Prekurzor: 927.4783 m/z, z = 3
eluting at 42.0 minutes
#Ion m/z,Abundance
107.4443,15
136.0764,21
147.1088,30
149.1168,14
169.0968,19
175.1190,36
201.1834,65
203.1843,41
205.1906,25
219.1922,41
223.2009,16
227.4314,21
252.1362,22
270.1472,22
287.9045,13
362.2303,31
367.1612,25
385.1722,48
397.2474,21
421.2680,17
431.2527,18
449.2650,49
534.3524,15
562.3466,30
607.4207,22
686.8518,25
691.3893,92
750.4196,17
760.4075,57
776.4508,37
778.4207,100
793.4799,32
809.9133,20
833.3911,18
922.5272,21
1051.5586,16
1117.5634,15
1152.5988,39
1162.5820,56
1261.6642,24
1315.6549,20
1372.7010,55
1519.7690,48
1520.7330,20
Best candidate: [+304.2054]-GSLESPATDVFGYTEEGEK[+304.2054]R
Est. probability: 0.99
Mods: an iTRAQ 8-plex tag on the N-terminus and an iTRAQ 8-plex tag on K19
Chemical formula: C107[13C]14H190N30[15N]2O42
Theoretical neutral mass: 2779.4126 Da
Precursor error: +0.2 ppm
Cleavages seen: 15 of 19
Measured neutral mass: 2779.413 Da
Residues whose order the peaks leave open: P6-D9, G17-E18
What each peak is: 778.4207 is b5; 691.3893 is b4; 760.4075 is b5-H2O; 1162.5820 is b9; 1372.7010 is y9; 449.2650 is b2; 385.1722 is int. ESPA; 1519.7690 is y10; 1152.5988 is y7; 776.4508 is y4-NH3; 175.1190 is y1; 793.4799 is y4; 362.2303 is b1; 562.3466 is b3; 686.8518 is y9 2+; 1261.6642 is b10; 607.4207 is y2; 922.5272 is y5; 136.0764 is Y immonium; 397.2474 is y4 2+; 809.9133 is y11 2+; 1315.6549 is y8; 169.0968 is int. PA; 431.2527 is b2-H2O; 421.2680 is a2; 1051.5586 is y6; 534.3524 is a3

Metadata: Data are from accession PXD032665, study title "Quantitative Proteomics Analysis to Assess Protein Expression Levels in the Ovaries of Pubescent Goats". The sample comes from Capra hircus. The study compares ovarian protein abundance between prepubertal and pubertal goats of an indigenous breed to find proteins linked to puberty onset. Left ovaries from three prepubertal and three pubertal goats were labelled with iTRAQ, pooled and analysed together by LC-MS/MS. Proteolytic enzyme: trypsin. Acquisition instrument: Q Exactive HF.